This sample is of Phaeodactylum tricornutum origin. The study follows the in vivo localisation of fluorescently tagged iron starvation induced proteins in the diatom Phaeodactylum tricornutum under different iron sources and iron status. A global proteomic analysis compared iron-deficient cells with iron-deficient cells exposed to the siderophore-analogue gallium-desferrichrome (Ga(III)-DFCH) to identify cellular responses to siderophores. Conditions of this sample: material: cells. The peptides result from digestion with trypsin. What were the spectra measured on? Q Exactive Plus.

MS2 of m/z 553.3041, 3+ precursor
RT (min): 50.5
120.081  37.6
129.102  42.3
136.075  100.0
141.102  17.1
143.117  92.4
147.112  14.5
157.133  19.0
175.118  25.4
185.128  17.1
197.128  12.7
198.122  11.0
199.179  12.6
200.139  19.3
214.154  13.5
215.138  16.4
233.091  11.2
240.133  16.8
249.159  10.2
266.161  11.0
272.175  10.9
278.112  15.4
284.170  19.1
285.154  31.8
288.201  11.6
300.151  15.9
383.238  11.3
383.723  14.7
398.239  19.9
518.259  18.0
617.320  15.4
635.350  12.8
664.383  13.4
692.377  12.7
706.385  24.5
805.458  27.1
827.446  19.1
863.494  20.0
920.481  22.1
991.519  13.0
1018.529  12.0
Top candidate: (cam)-LNILETSGNYLVHK
P(correct): 0.40
Next best: none of these (0.60)
Peak assignments: 129.10 -> y1-H2O, 136.08 -> Y immonium, 143.12 -> a1, 147.11 -> y1, 266.16 -> y2-H2O, 284.17 -> y2, 285.15 -> b2, 383.24 -> y3, 398.24 -> b3, 1018.53 -> y9